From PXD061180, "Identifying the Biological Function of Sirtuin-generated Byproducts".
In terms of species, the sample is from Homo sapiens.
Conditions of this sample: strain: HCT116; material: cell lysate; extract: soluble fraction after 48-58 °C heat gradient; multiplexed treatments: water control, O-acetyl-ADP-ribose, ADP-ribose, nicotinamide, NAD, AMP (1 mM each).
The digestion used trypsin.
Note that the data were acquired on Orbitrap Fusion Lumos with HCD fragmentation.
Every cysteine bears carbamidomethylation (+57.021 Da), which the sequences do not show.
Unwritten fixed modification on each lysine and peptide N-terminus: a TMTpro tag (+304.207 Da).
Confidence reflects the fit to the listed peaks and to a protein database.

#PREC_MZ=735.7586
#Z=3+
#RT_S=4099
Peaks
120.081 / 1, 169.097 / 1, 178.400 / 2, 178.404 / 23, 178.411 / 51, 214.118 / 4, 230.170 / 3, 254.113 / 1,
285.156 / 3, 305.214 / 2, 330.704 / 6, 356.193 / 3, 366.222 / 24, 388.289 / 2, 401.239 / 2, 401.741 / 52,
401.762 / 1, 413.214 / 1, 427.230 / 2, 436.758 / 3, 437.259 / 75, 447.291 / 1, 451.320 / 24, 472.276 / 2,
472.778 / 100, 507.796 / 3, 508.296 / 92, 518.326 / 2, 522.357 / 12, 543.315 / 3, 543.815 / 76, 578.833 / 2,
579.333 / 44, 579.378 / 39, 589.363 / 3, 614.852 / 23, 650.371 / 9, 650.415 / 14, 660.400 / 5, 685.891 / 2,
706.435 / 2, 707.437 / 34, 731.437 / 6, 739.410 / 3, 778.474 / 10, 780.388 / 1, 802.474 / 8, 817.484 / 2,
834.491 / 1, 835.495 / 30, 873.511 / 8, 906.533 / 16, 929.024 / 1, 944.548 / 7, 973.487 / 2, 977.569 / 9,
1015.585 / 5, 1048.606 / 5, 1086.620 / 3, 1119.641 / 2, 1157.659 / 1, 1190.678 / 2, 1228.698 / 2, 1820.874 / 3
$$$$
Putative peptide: AAAAAAAAAAAAAAAGAGAGAK 0.99
Formula: C82[13C]14H163N25[15N]4O29; Monoisotopic mass: 2204.2523 Da; Error: +0.8 ppm; Explained intensity: 29%; Bonds covered: 20 of 21; Precursor neutral mass: 2204.254 Da
Fragment annotation:
* 214.118 = internal AAA
* 285.156 = internal AAAA
* 305.214 = whole tag
* 447.291 = b2
* 451.320 = y1
* 518.326 = b3
* 522.357 = y2
* 579.378 = y3
* 589.363 = b4
* 650.415 = y4
* 660.400 = b5
* 707.437 = y5
* 731.437 = b6
* 778.474 = y6
* 802.474 = b7
* 835.495 = y7
* 873.511 = b8
* 906.533 = y8
* 944.548 = b9
* 977.569 = y9
* 1015.585 = b10
* 1048.606 = y10
* 1086.620 = b11
* 1119.641 = y11
* 1157.659 = b12
* 1190.678 = y12
* 1228.698 = b13